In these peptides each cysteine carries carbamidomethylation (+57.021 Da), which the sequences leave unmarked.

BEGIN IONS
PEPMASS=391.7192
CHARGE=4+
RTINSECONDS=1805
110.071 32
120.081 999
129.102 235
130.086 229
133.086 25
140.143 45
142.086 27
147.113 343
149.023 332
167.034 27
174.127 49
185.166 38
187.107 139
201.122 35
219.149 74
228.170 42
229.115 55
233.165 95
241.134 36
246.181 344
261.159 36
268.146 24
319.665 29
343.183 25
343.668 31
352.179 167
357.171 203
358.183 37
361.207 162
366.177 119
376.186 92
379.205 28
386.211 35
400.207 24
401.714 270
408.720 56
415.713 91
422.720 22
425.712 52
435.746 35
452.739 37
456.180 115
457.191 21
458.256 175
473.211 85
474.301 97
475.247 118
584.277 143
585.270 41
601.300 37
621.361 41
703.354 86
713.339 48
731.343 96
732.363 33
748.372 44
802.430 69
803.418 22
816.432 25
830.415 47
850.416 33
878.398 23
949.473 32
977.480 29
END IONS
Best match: SD(-h2o)RDKFVIFLDVK
Assignment confidence: 0.40
Next best: SDRD(-h2o)KFVIFLDVK - 0.35; S(-h2o)DRDKFVIFLDVK - 0.15
Source protein: Alpha-crystallin A chain (Cryaa, P24622)
Residues: 89-101
Peak assignments for the first candidate: imm. F (120.081) | y2 (246.181) | y1 (147.113) | y1-H2O (129.102) | y1-NH3 (130.086) | b6-H2O²⁺ (357.171) | y3 (361.207) | b5 (584.277) | b6²⁺ (366.177) | b4 (456.180) | b6 (731.343) | IF-CO internal (233.165) | FLD internal (376.186) | b7²⁺ (415.713) | a6 (703.354) | b6-H2O (713.339) | b7 (830.415) | y2-H2O (228.170) | y5 (621.361) | IF internal (261.159)

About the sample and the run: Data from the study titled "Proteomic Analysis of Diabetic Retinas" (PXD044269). The biological source of the sample is Mus musculus. Retina lysates in T-PER, SDS-PAGE with lanes cut into 3 fractions, in-gel trypsin digestion; nano-LC on a C18 column coupled to a Q Exactive HF-X, top-18 data-dependent MS2. Recorded for this sample: strain: C57BL/6J; material: retina; extract: global proteome (no glycan enrichment). Digestion protease: trypsin. The data were collected using HCD fragmentation.